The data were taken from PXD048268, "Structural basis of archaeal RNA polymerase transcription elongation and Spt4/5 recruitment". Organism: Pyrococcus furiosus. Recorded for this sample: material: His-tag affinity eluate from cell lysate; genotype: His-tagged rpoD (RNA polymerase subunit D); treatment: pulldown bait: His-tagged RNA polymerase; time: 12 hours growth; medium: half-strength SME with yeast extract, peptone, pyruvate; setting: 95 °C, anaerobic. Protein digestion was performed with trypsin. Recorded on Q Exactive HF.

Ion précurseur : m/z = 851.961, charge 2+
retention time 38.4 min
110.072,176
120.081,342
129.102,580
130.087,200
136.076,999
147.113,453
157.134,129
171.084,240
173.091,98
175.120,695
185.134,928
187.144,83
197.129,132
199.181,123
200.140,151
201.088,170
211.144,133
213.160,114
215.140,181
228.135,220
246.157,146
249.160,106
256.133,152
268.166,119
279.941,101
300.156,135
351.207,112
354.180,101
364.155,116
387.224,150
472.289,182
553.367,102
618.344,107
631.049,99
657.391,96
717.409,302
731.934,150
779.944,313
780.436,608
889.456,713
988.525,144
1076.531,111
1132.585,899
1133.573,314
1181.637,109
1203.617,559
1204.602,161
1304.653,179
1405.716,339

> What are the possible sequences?
IAITTAGSVGDVQMLAR (99%)

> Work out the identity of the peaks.
157.134 is a2 | 175.120 is y1 | 246.157 is y2 | 387.224 is AITT internal | 618.344 is y5 | 717.409 is y6 | 889.456 is y8 | 988.525 is y9 | 1132.585 is y11 | 1203.617 is y12 | 1304.653 is y13 | 1405.716 is y14

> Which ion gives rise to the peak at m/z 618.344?
The ion observed at m/z 618.344 is y5. It represents the last 5 residues (QMLAR), charge 1+.

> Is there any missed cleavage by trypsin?
None were missed.

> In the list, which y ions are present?
y1, y2, y5, y6, y8, y9, y11, y12, y13 and y14.

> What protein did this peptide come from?
Proteasome subunit beta 1 (psmB1, Q8U4C9), residues 47 to 63.